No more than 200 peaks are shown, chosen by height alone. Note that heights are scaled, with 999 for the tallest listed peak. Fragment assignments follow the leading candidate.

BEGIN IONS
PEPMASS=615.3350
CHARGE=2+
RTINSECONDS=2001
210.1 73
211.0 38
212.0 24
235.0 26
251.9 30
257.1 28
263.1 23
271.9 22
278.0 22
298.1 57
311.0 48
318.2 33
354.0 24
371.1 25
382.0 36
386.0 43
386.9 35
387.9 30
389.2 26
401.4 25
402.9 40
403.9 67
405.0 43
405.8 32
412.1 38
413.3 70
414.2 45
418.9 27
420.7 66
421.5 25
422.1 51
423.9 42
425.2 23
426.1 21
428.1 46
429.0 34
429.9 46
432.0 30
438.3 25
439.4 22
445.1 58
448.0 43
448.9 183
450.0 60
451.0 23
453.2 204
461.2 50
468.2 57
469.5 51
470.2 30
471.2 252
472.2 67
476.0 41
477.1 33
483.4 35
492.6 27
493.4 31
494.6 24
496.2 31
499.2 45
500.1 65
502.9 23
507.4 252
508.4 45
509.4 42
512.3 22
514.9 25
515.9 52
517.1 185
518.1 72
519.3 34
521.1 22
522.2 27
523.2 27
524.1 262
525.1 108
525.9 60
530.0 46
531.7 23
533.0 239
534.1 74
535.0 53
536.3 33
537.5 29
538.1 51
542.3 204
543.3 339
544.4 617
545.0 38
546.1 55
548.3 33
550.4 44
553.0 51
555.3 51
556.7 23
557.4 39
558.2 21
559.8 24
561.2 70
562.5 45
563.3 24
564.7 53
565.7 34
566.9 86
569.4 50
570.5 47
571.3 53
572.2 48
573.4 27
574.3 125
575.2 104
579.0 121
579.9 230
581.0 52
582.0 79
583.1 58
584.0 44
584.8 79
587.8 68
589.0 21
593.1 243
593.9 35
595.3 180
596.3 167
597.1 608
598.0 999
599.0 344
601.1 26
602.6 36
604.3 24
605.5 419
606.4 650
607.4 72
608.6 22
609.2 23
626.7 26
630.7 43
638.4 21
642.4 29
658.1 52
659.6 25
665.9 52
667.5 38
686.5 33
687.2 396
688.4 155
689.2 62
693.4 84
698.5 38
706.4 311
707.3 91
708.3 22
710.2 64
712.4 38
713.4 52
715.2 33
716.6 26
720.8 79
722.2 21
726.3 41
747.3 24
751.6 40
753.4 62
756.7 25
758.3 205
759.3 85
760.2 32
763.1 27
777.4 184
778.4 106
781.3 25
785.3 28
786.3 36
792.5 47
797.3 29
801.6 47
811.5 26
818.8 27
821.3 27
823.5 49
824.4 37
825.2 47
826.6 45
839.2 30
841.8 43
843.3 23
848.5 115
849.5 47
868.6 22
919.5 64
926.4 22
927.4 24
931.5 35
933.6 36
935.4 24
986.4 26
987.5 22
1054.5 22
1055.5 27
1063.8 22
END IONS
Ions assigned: precursor-H2O 2+ at 606.4 | y(11) 2+ at 544.4 | b(8) at 687.2 | y(5) at 543.3 | y(6) at 706.4 | b(7) at 524.1 | y(12) 2+ at 579.9 | b(6) at 453.2 | y(7) at 777.4 | y(8) at 848.5 | b(7) M+1 at 525.1 | y(7) M+1 at 778.4 | y(6) M+1 at 707.3 | y(9) at 919.5 | y(8) M+1 at 849.5 | b(12) at 1055.5
Candidate peptides:
- AAPAAAAYPAVTR (confident)
Modifications: none; Elemental formula: C55H88N16O16; Explained intensity: 25%; Bond coverage: 8 of 12; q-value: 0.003; Residues the ladder does not order: P3-A4, P9-T12

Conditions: The digesting enzyme was trypsin. Tandem mass spectra were obtained by CID. Fragment m/z values are accurate only to about 0.5.